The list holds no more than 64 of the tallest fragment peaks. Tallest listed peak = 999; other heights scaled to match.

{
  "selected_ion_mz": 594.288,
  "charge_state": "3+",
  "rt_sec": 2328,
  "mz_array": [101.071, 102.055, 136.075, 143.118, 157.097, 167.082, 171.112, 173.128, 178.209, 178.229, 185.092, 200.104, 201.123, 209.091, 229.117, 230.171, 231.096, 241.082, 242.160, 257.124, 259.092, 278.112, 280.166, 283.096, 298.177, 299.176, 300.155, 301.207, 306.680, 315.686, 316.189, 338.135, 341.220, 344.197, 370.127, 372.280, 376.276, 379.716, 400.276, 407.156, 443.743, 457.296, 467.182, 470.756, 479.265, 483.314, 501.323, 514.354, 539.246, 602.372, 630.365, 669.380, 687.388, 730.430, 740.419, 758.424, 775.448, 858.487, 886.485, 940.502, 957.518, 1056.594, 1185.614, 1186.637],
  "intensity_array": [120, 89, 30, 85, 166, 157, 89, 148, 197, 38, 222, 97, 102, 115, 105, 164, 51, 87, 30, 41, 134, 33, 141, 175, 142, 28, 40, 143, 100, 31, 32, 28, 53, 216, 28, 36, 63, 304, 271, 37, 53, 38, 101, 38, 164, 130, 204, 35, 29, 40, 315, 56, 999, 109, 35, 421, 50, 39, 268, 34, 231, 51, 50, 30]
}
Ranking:
1. [TMT6plex]-AVTEGAQAVEEPSIC[Trioxidation]	75%
2. something unlisted	25%
Measured neutral mass: 1779.842 Da
Labelled peaks:
283.096 → y2
370.127 → y3
467.182 → y4
301.207 → b1
400.276 → b2
501.323 → b3
630.365 → b4
687.388 → b5
758.424 → b6
886.485 → b7
957.518 → b8
1056.594 → b9
483.314 → b3-H2O
669.380 → b5-H2O
740.419 → b6-H2O
940.502 → b8-NH3
372.280 → a2
602.372 → a4
730.430 → a6
858.487 → a7
143.118 → AV-CO internal
157.097 → PS-CO internal
167.082 → PS-H2O internal
171.112 → AV internal
173.128 → VT-CO internal
185.092 → PS internal
200.104 → AQ internal
201.123 → VT internal
229.117 → VE internal
231.096 → TE internal
241.082 → EE-H2O internal
257.124 → GAQ internal
259.092 → EE internal
280.166 → PSI-H2O internal
298.177 → PSI internal
300.155 → AVE internal
101.071 → imm(Q)
102.055 → imm(E)
230.171 → tag ion

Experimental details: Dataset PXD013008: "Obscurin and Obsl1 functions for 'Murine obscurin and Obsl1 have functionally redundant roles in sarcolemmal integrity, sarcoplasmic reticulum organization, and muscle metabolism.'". Sample species: Mus musculus. Conditions of this sample: run type: fraction series; material: tibialis anterior muscle. Digested with trypsin. Data were collected with HCD fragmentation on LTQ Orbitrap Elite.